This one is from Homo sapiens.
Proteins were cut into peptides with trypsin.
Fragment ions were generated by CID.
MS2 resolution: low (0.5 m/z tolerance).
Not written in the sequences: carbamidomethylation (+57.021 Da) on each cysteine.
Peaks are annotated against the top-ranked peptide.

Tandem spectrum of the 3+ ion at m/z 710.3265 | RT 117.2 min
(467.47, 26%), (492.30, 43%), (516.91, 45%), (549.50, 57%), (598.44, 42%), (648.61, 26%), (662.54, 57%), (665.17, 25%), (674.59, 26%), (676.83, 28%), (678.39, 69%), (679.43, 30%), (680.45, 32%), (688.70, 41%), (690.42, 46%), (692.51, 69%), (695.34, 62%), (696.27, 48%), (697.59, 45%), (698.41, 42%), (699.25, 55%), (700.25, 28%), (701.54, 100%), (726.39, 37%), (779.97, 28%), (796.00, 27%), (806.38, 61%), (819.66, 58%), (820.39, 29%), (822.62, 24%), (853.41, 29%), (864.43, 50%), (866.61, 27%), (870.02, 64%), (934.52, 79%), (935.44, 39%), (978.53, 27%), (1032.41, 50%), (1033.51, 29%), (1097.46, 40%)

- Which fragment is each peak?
  y4 (492.30), y5 (678.39), y6 (806.38), y8 (1097.46), y8++ (549.50), b6 (820.39), b7++ (467.47), b8 (1032.41), b8++ (516.91), b9++ (598.44), b10++ (662.54), b11++ (726.39), b12++ (819.66), b13++ (870.02), y7 or b14++ (934.52), y5 M+1 (679.43), b8 M+1 (1033.51)

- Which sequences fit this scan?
  MHCYLDLVYQQWTESR
Confidence: confident

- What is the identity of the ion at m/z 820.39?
  m/z 820.39: b6, the first 6 residues (MHCYLD), charge 1+.